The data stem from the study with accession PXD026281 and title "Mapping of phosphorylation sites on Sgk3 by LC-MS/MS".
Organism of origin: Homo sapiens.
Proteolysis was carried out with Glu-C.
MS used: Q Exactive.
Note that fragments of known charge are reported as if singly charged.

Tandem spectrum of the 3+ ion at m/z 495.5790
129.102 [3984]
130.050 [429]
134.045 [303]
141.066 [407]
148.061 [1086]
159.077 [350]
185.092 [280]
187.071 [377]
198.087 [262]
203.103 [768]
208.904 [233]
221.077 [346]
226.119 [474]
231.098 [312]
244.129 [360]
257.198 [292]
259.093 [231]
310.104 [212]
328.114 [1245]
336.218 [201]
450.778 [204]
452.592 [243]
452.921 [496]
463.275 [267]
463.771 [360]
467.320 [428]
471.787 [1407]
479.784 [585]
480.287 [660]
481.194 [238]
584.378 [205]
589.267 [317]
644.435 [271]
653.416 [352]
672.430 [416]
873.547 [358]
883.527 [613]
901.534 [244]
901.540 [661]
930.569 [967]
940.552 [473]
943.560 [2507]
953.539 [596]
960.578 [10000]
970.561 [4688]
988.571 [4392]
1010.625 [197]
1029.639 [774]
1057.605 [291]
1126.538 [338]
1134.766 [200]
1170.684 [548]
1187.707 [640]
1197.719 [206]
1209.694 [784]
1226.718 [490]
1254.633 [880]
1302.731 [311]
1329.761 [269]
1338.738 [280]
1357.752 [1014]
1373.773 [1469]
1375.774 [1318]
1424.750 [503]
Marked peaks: [(134.045, "y1 +D"), (221.077, "y2 +S"), (481.194, "y4 +PY"), (1126.538, "y10"), (1254.633, "y11 +K"), (231.098, "b2 +TE"), (203.103, "a2")]
Ranking:
1. TEKSQSSKKPYSD	90%
Chemical formula: C62H101N17O25; Calculated mass: 1483.7155 Da; Share of listed intensity explained: 6%; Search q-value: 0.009